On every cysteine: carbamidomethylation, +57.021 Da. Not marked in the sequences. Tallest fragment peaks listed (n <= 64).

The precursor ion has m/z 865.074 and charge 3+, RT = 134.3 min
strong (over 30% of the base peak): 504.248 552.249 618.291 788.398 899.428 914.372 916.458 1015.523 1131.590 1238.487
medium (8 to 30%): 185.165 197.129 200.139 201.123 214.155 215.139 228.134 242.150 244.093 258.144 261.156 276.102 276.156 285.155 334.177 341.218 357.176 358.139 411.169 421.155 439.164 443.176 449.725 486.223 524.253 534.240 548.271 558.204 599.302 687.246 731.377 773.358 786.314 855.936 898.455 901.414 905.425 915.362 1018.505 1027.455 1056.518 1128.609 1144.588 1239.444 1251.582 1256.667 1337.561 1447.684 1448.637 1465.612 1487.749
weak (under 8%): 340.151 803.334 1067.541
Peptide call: ISMGYPSEEDEVQIVQGINPMEK
Confidence: 99%
Modified residues: none | Matched intensity: 66% | Backbone bonds with an ion: 12 of 22 | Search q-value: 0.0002 | Observed mass: 2592.200 Da
Peak identities:
- 200.14: internal VQ-CO
- 201.12: b2
- 214.16: internal QI-CO
- 228.13: internal VQ
- 242.15: internal QI
- 258.14: y2-H2O
- 276.10: internal SMG
- 276.16: y2
- 285.16: internal VQG
- 341.22: internal VQI
- 357.18: internal EVQ
- 439.16: internal SMGY
- 443.18: internal PSEE
- 449.73: y8-H2O^2+
- 504.25: y4
- 524.25: a5
- 534.24: b5-H2O
- 552.25: b5
- 558.20: internal PSEED
- 618.29: y5
- 687.25: internal PSEEDE
- 731.38: y6
- 788.40: y7
- 899.43: y8-NH3
- 916.46: y8
- 1015.52: y9
- 1128.61: y10
- 1238.49: b11
- 1256.67: y11
- 1337.56: b12
- 1465.61: b13
Likely also present: EIDQILIELDGTENK, 2+, precursor 865.45. Ions: y2 261.16, b4 486.22, y5 548.27, b5 599.30, y8 905.43, y9 1018.51, y10 1131.59

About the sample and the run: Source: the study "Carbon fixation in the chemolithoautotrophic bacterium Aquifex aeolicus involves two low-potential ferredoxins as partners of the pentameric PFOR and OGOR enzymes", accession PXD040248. Organism: Aquifex aeolicus. Recorded for this sample: strain: VF5; material: cells; medium: SME mineral medium with thiosulfate under H2/CO2; time: late exponential phase; extract: total protein extract (5% SDS), S-Trap digestion. The proteins were cleaved with trypsin. Run on Q Exactive, fragmented with HCD.